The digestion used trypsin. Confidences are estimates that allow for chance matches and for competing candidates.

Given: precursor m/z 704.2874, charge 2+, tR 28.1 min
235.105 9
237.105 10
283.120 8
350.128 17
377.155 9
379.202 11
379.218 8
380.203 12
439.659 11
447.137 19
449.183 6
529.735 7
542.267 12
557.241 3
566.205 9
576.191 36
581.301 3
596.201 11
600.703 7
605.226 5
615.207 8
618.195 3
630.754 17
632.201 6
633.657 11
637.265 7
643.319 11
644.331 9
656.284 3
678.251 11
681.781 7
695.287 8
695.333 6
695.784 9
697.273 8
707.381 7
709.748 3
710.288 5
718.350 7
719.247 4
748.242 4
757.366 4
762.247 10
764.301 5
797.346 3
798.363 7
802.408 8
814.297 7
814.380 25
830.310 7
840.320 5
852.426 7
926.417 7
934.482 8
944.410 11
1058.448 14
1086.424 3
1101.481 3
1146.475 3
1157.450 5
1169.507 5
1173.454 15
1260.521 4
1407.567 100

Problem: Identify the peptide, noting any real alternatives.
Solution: FSDDEGNTYFGR, firm

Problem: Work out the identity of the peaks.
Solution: 379.202 = y3; 542.267 = y4; 643.319 = y5; 757.366 = y6; 814.380 = y7; 1058.448 = y9; 529.735 = y9++; 1173.454 = y10; 1260.521 = y11; 630.754 = y11++; 235.105 = b2; 350.128 = b3; 797.346 = y7-NH3; 926.417 = y8-NH3; 576.191 = b5-H2O; 748.242 = b7-NH3; 695.287 = precursor-H2O++; 695.784 = precursor-NH3++; 1407.567 = precursor